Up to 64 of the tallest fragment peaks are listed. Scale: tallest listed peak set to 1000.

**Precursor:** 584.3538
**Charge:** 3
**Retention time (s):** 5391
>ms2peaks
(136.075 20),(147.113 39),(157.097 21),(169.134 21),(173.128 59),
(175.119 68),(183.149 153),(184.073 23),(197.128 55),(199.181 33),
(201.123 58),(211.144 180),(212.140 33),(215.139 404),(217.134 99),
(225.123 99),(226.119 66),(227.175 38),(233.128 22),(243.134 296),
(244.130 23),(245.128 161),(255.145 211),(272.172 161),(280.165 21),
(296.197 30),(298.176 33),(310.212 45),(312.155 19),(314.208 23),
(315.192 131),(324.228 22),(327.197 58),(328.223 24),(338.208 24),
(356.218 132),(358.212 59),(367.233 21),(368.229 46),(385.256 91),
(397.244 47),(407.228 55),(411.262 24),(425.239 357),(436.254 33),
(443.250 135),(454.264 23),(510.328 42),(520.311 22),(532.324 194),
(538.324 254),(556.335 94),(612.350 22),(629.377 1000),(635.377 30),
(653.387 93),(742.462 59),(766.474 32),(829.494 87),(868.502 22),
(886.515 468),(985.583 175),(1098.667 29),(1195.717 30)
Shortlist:
1. (+42.01)-SLLSLPLVGSLPFLPR (99%)
Mods: acetylation on the N-terminus
Precursor error: +0.2 ppm
Explained intensity: 92%
Precursor neutral mass: 1750.040 Da
Residues the ladder does not order: S1-L2
Ion assignments: y5 = 629.377, y8 = 886.515, a2 = 215.139, b4-H2O = 425.239, b2 = 243.134, b5-H2O = 538.324, y2-NH3 = 255.145, y4 = 532.324, internal-LP = 211.144, y9 = 985.583, y2 = 272.172, internal-PF = 245.128, internal-LP-CO = 183.149, b4 = 443.250, b3 = 356.218, y5++ = 315.192, b2-H2O = 225.123, internal-PF-CO = 217.134, b5 = 556.335, b6 = 653.387, y3 = 385.256, y7 = 829.494, y1 = 175.119, internal-VGS-H2O = 226.119, y6 = 742.462, internal-LS-CO = 173.128, internal-LPF = 358.212, internal-LS = 201.123, y3-NH3 = 368.229, internal-PLV = 310.212, internal-LL = 227.175, internal-LL-CO = 199.181, internal-SLP = 298.176, b7 = 766.474, y11 = 1195.717, internal-LLS-H2O = 296.197, b6-H2O = 635.377, y10 = 1098.667, internal-LSLP = 411.262, a3 = 328.223, b3-H2O = 338.208, internal-LLS = 314.208, internal-VGS = 244.130, internal-PLVGS = 454.264, y5-NH3 = 612.350, y8-H2O = 868.502, internal-LPL = 324.228, internal-VG = 157.097, internal-PLVG = 367.233, internal-SLP-H2O = 280.165

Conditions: The sample was prepared from Homo sapiens. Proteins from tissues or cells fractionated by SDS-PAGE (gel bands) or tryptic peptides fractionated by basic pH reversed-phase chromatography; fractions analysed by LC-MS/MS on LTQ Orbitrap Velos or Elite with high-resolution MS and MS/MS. Recorded for this sample: clinical group: histologically normal; time: fetal; material: ovary; extract: SDS-PAGE gel protein fractionation; method: gel fractionation, LTQ Orbitrap Velos; fraction: 13. The protease used was trypsin. The fragments were produced by HCD.